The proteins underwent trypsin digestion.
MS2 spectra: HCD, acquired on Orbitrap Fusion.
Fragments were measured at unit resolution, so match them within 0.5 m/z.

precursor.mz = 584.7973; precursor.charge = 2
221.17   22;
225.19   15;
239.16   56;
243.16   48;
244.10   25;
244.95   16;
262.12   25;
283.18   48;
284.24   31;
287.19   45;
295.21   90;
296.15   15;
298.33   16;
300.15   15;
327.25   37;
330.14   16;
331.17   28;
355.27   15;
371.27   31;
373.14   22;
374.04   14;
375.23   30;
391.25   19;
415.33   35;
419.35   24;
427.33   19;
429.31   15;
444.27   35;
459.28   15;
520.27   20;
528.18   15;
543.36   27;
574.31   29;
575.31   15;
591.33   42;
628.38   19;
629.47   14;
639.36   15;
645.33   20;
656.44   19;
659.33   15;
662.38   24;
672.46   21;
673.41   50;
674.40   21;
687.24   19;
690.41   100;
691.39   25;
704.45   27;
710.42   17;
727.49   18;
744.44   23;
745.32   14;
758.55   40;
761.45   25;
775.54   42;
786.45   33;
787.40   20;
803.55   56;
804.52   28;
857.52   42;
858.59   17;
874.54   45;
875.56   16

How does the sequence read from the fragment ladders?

Precursor (2+) at m/z 584.7973: neutral mass 1167.580 Da.

The b-ion series, read from the N-terminus, with a start of 1.007 (one proton):
b2 262.12: +261.11 = a gap that could be F + N, or M(+15.99) + N
b3 391.25: +129.13 = E
b4 520.27: +129.02 = E
b5 591.33: +71.06 = A
b6 690.41: +99.08 = V
b7 803.55: +113.14 = L/I
b8 874.54: +70.99 = A
Beyond the last b ion, up to the whole peptide (MH+, less water): 276.04 = a gap that could be E + F, or E + M(+15.99), or L/I + Y

Combined: <261.11>EEAVLA<276.04>. These steps give only the mass of each gap. Read L as L or I.

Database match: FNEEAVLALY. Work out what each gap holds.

FN accounts for the 261.11 gap (calc. 261.111).
LY accounts for the 276.04 gap (calc. 276.147).
Whole peptide: calculated 1167.581 Da, measured 1167.580.

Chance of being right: 99%
What each peak is:
262.12: b2
295.21: y2
373.14: b3-H2O
391.25: b3
520.27: b4
574.31: b5-NH3
591.33: b5
672.46: b6-H2O
690.41: b6
691.39: b6 isotope
803.55: b7
804.52: b7 isotope
874.54: b8
875.56: b8 isotope